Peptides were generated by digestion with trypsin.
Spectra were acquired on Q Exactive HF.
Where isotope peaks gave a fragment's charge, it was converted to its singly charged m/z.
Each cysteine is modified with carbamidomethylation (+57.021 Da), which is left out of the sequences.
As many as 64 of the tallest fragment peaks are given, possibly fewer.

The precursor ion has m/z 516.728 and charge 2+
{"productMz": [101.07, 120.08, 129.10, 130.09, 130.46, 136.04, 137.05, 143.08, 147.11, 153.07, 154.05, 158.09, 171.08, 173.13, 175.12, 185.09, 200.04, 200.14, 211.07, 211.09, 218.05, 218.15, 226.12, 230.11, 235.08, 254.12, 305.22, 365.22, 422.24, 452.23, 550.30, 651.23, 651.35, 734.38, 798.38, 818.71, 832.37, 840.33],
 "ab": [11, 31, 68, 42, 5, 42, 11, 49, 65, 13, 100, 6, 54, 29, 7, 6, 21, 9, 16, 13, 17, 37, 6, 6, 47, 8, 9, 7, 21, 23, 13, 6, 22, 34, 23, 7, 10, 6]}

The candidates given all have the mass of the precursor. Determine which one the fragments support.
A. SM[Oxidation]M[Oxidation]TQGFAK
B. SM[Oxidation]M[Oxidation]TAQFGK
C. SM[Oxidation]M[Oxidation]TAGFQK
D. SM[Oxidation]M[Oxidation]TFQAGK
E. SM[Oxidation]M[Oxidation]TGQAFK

Candidate A, SM[Oxidation]M[Oxidation]TQGFAK. The number of matched b and y ions is 8 for A, 5 for B, 6 for C, 5 for D and 6 for E.

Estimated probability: 0.99
Peak labels:
101.07  imm Q
120.08  imm F
129.10  y1-H2O+
130.09  y1-NH3+
147.11  y1+
171.08  b2-CH4SO+
200.14  y2-H2O+
218.15  y2+
235.08  b2+
365.22  y3+
422.24  y4+
550.30  y5+
651.35  y6+
734.38  y7-CH4SO+
798.38  y7+